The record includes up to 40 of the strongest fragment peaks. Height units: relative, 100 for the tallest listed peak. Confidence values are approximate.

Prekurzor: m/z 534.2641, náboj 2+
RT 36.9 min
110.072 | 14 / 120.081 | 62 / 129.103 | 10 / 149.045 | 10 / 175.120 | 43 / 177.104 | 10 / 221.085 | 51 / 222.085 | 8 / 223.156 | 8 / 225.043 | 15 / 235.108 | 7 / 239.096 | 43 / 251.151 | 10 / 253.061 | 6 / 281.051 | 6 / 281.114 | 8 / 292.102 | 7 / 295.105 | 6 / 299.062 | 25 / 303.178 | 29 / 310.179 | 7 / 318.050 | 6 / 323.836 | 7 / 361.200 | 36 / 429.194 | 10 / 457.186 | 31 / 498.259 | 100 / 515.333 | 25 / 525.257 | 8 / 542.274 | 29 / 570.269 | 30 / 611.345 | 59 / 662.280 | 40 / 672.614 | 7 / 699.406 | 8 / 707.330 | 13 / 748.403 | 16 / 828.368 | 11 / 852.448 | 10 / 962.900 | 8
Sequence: FGDHIHWR (very strong)
Elemental formula: C50H66N16O11 | Precursor mass error: +3.7 ppm | Share of listed intensity explained: 56% | Organism: Homo sapiens | Order not fixed by the main ion series: F1-D3
Interpreted peaks: {"Imm-H": 110.07, "Imm-F": 120.08, "y1": 175.12, "a2": 177.10, "int(HI-CO)": 223.16, "int(HI)": 251.15, "y2": 361.20, "b4": 457.19, "y3": 498.26, "precursor-H2O 2+": 525.26, "a5": 542.27, "b5": 570.27, "y4": 611.35, "b6": 707.33, "y5": 748.40}

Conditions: Sample source (organism): Homo sapiens. How were the ions fragmented? By HCD.